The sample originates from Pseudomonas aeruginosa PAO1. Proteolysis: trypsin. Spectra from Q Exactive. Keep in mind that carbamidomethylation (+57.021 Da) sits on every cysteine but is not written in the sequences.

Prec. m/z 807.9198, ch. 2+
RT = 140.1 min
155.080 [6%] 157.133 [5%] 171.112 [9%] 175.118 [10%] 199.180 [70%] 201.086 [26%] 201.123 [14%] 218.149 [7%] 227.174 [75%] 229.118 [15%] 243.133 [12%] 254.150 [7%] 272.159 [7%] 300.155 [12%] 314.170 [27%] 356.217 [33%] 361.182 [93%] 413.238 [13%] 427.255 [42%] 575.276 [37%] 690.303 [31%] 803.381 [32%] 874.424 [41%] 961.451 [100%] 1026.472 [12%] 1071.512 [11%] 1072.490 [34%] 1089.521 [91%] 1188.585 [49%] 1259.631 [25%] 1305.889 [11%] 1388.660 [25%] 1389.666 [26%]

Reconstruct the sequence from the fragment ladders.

The precursor is at m/z 807.9198, its charge is 2+, and its neutral mass is 1613.825 Da.

y ions: C-terminus first, starting mass water plus a proton (19.018):
y1 175.118: +156.100 = R
y 361.182: +186.064 = a gap that could be W, or A + D, or E + G
y 575.276: +214.094 = a gap that could be D + V
y 690.303: +115.027 = D
y 803.381: +113.078 = L/I
y 874.424: +71.043 = A
y 961.451: +87.027 = S
y 1089.521: +128.070 = Q
y 1188.585: +99.064 = V
y 1388.660: +200.075 = a gap that could be A + E
From the end of the y ladder to the whole peptide (MH+): 226.17 = maybe L/I + L/I

b ladder, starting at 1.007 for a proton, read from the N-terminus:
b2 227.174: +226.167 = maybe L/I + L/I
b3 356.217: +129.043 = E
b4 427.255: +71.038 = A

Sequence with mass gaps: <226.167>EAVQSALD<214.094><186.064>R. Each L may be isoleucine.

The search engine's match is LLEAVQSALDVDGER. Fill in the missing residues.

- LL: calculated 226.168, observed 226.167
- VD: calculated 214.095, observed 214.094
- GE: calculated 186.064, observed 186.064
The whole peptide comes to 1613.826 Da, against 1613.825 measured.

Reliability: 0.99
Fragment matches:
ion	m/z
y1	175.118
y3	361.182
y5	575.276
y6	690.303
y7	803.381
y8	874.424
y9	961.451
y10	1089.521
y11	1188.585
y13	1388.660
b2	227.174
b3	356.217
b4	427.255
y10-H2O	1071.512
y10-NH3	1072.490
a2	199.180
int AV	171.112
int EA	201.086
int LD-CO	201.123
int LD	229.118
int LE	243.133
int SAL-H2O	254.150
int SAL	272.159
int EAV	300.155
int LEA	314.170
int LEAV	413.238
y13 M+1	1389.666